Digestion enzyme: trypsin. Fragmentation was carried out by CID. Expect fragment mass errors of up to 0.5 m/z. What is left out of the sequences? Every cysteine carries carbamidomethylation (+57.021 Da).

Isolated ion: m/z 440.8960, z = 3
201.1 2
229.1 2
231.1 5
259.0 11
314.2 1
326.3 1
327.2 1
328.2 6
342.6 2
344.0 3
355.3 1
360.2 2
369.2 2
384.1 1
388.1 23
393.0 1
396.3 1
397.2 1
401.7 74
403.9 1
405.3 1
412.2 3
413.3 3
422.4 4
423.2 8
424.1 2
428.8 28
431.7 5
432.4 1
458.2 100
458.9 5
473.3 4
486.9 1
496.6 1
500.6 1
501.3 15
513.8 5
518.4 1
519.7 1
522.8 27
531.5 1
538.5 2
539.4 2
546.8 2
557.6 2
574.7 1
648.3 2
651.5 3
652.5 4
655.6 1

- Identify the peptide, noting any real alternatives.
  EFELFHYLSK(+8.01), almost certain

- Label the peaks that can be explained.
    259.0 b(2)-H2O
  328.2 y(5)++
  388.1 b(3)-H2O
  401.7 y(6)++
  458.2 y(7)++
  501.3 b(4)-H2O or y(4)-NH3
  522.8 y(8)++
  648.3 b(5)-H2O